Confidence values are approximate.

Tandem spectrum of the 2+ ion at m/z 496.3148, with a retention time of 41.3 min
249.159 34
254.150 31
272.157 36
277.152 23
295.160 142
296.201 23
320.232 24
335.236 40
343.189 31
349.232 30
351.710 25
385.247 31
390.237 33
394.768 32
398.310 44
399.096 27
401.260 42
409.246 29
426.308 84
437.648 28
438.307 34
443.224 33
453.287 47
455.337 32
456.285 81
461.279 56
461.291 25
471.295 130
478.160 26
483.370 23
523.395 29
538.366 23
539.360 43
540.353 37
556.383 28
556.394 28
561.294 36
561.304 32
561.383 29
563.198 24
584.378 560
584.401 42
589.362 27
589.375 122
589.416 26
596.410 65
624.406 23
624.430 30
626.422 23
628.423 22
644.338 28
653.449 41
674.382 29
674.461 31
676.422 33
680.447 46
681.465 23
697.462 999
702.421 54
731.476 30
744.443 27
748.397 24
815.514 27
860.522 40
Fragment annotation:
ion	m/z
y2-18	277.152
y2	295.160
b7^2	349.232
y3-18	390.237
b5-18	453.287
b5	471.295
a6	556.383
b6	584.378
b7-17	680.447
b7	697.462
b8	860.522
Peptide: TKAAVLLYL - 55%; else TGLKALLYL - 15%
Precursor neutral mass: 990.615 Da

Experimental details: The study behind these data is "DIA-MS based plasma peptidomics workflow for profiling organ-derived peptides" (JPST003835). The sample under study is from Mus musculus. The study builds a DIA-MS peptidomics workflow for mouse plasma, using organ-derived peptides to make empirical spectral libraries. Peptide extracts from plasma and eleven organs were acquired by DDA and DIA, used to build libraries, and then applied to plasma DIA data. The peptides were measured without protease digestion. Instrument for these spectra: timsTOF HT.